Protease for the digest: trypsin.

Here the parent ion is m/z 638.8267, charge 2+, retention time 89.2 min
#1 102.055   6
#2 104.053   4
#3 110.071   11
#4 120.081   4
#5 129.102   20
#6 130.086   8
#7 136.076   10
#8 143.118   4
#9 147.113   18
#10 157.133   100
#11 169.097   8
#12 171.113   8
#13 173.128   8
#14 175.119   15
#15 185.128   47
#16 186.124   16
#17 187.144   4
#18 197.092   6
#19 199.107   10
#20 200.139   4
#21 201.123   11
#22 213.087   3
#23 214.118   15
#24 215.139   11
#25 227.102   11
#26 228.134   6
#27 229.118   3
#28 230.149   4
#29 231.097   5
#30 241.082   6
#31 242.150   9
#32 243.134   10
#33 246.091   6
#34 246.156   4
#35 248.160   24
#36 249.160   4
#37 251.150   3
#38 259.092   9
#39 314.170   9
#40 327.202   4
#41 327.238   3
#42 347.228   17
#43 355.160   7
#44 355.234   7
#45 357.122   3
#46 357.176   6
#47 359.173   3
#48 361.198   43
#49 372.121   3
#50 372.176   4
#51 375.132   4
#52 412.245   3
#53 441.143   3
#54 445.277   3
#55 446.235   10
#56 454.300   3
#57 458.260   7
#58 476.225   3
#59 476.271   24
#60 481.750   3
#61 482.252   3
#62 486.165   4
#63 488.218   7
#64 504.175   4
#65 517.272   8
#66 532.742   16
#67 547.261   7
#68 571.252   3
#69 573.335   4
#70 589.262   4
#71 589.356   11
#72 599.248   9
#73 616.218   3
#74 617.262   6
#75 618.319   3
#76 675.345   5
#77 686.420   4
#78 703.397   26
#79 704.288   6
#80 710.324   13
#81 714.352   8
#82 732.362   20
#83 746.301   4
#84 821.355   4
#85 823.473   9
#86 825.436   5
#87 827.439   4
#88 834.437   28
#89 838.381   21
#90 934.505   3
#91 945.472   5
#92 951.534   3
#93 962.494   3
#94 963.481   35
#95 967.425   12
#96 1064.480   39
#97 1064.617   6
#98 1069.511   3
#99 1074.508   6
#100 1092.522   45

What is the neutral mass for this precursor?
1275.639 Da, which is the difference m/z − 1.00728 multiplied by 2.

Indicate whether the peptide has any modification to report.
No, none.

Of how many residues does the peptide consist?
The peptide is 11 residues long.

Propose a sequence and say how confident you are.
ALEEMNIEVTK
How sure: 99%
Other contenders: -

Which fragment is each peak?
157.13 a2+ | 185.13 b2+ | 1092.52 y9+ | 963.48 y8+ | 834.44 y7+ | 703.40 y6+ | 476.27 y4+ | 248.16 y2+ | 129.10 y1-H2O+ | 147.11 y1+ | 347.23 y3+ | 215.14 internal LE-CO | 589.36 y5+ | 201.12 internal VT | 243.13 internal LE | 314.17 b3+ | 259.09 internal EE | 173.13 internal VT-CO | 130.09 y1-NH3+ | 488.22 internal EMNI | 458.26 y4-H2O+ | 357.18 internal NIE | 102.06 immonium E | 246.09 internal MN | 1074.51 y9-H2O+ | 228.13 internal NI | 241.08 internal EE-H2O | 231.10 internal EE-CO | 945.47 y8-H2O+ | 375.13 internal EMN | 104.05 immonium M | 372.18 internal LEE | 504.18 internal EEMN | 230.15 y2-H2O+ | 200.14 internal NI-CO | 229.12 internal EV | 359.17 internal MNI | 357.12 internal EMN-H2O

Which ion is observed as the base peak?
m/z: 157.133 | Ion: a2+ | Description: the first 2 residues (AL), charge 1+, minus CO